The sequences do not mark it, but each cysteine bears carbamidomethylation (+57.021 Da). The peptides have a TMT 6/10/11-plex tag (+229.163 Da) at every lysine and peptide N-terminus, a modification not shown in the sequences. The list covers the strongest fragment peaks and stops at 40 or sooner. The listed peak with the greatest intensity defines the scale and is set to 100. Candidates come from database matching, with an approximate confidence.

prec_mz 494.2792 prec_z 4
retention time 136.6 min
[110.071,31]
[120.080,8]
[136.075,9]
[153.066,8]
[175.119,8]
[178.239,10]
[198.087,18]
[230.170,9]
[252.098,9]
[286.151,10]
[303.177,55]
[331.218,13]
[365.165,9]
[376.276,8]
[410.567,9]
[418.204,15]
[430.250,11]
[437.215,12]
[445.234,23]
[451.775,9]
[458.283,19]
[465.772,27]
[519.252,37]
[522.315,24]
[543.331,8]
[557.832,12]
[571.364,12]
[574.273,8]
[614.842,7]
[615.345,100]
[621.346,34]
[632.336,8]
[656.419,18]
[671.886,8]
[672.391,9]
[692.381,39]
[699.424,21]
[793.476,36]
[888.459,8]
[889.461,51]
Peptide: AEIIHHLADLLTDQR (confident, 99%)
Chemical formula: C84[13C]4H145N24[15N]O26
Theoretical neutral mass: 1973.0897 Da
Precursor mass error: -1.0 ppm
Share of listed intensity explained: 58%
Cleavages seen: 13 of 14
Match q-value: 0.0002
Protein: Delta-1-pyrroline-5-carboxylate synthase (ALDH18A1, A0ABI7WVH9)
Protein positions: 388-402
Taxon: Felis catus
Measured neutral mass: 1973.088 Da
Residues the ladder does not order: A1-E2
Matched peaks: {"110.071": "imm H", "175.119": "y(1)", "230.170": "tag ion", "286.151": "y(2)-NH3", "303.177": "y(2)", "410.567": "b(9)(3+)", "418.204": "y(3)", "430.250": "b(2)", "437.215": "int(HLAD)", "465.772": "b(6)(2+)", "519.252": "y(4)", "522.315": "b(7)(2+)", "543.331": "b(3)", "557.832": "b(8)(2+)", "615.345": "b(9)(2+)", "632.336": "y(5)", "656.419": "b(4)", "671.886": "b(10)(2+)", "672.391": "b(10)(2+) isotope", "793.476": "b(5)"}

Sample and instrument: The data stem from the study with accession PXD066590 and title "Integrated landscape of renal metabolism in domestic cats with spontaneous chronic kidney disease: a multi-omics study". Sample source (organism): Felis catus. Conditions of this sample: material: kidney medulla. For digestion, trypsin was used. MS/MS acquired on Orbitrap Fusion Lumos.